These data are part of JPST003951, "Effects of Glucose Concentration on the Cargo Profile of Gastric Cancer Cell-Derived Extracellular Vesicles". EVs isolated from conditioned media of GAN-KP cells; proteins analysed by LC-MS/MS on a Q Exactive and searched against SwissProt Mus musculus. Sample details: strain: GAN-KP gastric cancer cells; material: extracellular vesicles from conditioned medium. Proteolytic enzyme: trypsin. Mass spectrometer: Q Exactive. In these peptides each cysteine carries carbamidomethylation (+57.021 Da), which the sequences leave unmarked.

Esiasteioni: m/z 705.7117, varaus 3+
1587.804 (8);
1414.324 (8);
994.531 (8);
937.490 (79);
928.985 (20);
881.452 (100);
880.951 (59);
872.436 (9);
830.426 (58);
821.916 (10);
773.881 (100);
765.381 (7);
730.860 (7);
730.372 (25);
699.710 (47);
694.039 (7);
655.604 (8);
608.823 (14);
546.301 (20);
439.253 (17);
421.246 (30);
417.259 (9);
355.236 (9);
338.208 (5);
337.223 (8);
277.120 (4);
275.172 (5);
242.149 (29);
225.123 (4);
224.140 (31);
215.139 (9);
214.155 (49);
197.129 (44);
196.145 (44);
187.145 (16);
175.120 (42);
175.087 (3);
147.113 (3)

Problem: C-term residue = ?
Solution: R, that is, arginine.

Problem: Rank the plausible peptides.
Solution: QLLTLSNELSQARDENKR, probability 99%

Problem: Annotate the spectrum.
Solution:
- y13^2, 773.881
- y15^2 13C, 881.452
- y16^2, 937.490
- y15^2, 880.951
- y14^2, 830.426
- a2, 214.155
- p-H2O^3, 699.710
- int LT-H2O, 197.129
- y1, 175.120
- b2-H2O, 224.140
- b2, 242.149
- y12^2, 730.372
- y16-NH3^2, 928.985
- y4, 546.301
- b4-NH3, 439.253
- int LT-CO, 187.145
- y10^2, 608.823
- y14-NH3^2, 821.916
- y15-NH3^2, 872.436
- int LT, 215.139
- y3, 417.259
- b3, 355.236
- b3-H2O, 337.223
- y13-NH3^2, 765.381
- b3-NH3, 338.208
- b2-NH3, 225.123

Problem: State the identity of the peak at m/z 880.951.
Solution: Assignment for m/z 880.951: y15^2, i.e. the last 15 residues (TLSNELSQARDENKR), charge 2+.

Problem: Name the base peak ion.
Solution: It is y13^2 at m/z 773.881: the last 13 residues (SNELSQARDENKR), charge 2+.